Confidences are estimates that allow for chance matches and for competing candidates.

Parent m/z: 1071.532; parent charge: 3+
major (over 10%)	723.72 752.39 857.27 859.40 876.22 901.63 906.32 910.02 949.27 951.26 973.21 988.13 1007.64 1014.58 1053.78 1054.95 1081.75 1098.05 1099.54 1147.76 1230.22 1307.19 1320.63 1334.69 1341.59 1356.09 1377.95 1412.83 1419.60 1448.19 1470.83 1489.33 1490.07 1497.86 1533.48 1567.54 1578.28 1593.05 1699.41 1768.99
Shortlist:
1) QFVTQNDTLM(ox)IAEFDVNSELNQSAIAVAK: 60%
Ions assigned: 901.63 = y9 | 1014.58 = y10 | 1147.76 = b20-H2O 2+ | 1412.83 = b25 2+ | 1419.60 = y26 2+ | 1448.19 = b26 2+ | 1489.33 = b27-H2O 2+ | 1497.86 = b27 2+

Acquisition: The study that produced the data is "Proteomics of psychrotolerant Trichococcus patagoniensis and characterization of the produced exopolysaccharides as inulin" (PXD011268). In terms of species, the sample is from Trichococcus patagoniensis. Experimental condition: strain: DSM 18806T; material: cells; treatment: growth at 30 °C; extract: French press lysate, in-gel tryptic digest; fraction: gel slice c. The sample was digested using trypsin. MS/MS on LTQ Orbitrap, fragmentation by CID. Expect fragment mass errors of up to 0.5 m/z.